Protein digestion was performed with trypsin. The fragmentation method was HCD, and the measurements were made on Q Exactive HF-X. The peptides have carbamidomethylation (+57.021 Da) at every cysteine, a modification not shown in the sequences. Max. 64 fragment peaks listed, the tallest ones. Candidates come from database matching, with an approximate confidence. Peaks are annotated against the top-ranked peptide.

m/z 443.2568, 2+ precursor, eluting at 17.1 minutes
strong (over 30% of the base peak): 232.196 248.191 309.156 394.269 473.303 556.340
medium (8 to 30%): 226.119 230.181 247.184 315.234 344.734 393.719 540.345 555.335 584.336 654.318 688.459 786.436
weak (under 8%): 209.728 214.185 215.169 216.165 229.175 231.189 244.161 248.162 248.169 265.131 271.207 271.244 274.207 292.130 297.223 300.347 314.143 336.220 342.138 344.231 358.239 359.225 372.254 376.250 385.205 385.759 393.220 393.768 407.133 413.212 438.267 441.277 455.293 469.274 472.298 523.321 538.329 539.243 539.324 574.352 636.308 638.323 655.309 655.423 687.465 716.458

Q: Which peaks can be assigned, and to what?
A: 248.191 is y2; 556.340 is y5-H3PO4; 473.303 is y4; 394.269 is p-H3PO4(2+); 232.196 is b2; 393.719 is y6(2+); 344.734 is y6-H3PO4(2+); 230.181 is y2-H2O; 688.459 is y6-H3PO4; 540.345 is b5-H3PO4; 226.119 is PQ internal; 315.234 is b3-H3PO4; 786.436 is y6; 654.318 is y5; 359.225 is y3-NH3; 413.212 is b3; 215.169 is b2-NH3; 314.143 is K[Label:2H(4)]T[Phospho] internal; 638.323 is b5; 407.133 is T[Phospho]PQ internal; 636.308 is y5-H2O; 376.250 is y3; 214.185 is b2-H2O; 358.239 is y3-H2O; 455.293 is y4-H2O

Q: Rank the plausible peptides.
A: VK[Label:2H(4)]T[Phospho]PQPK[Label:2H(4)] (confidence 99%)

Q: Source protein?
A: Histone H1.3 (H1-3, P16402), residues 178 to 184.

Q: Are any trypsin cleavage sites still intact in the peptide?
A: None present.